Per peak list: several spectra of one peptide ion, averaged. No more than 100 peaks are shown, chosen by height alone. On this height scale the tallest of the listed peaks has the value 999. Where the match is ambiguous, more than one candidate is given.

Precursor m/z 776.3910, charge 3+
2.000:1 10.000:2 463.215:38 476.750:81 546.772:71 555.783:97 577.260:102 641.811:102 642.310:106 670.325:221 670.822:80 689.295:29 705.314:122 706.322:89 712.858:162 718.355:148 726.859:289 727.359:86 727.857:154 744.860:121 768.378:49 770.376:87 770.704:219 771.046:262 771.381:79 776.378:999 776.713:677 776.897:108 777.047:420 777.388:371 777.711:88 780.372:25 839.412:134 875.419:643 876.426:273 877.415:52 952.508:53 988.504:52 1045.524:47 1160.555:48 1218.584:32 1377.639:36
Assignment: PSEKPTQAIGTGDGIVAQNNSSR
Est. probability: 99%
Not ruled out: nothing close
Calculated mass: 2326.1513 Da; Stretches of unproven order: P1-Q7, G10-T11, V16-A17, N20-R23
Annotated peaks:
- y4, 463.22
- b9++, 476.75
- b11-H2O++, 546.77
- b11++, 555.78
- y5, 577.26
- b13++, 641.81
- b13++ isotope, 642.31
- b14++, 670.33
- b14++ isotope, 670.82
- y6, 705.31
- y6 isotope, 706.32
- b15-NH3++, 718.36
- b15++, 726.86
- b15++ isotope, 727.36
- y15++, 744.86
- b7, 768.38
- prec-H2O+++, 770.38
- prec-NH3+++, 770.70
- prec-NH3+++ isotope, 771.05
- prec-NH3+++ 2nd isotope, 771.38
- prec+++, 776.38
- prec+++ isotope, 776.71
- prec+++ 2nd isotope, 777.05
- prec+++ 3rd isotope, 777.39
- y16++, 780.37
- b8, 839.41
- y8, 875.42
- y8 isotope, 876.43
- y8 2nd isotope, 877.42
- b9, 952.51
- y9, 988.50
- y10, 1045.52
- y11, 1160.56

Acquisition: The material is from Zea mays. Fragmentation method: CID.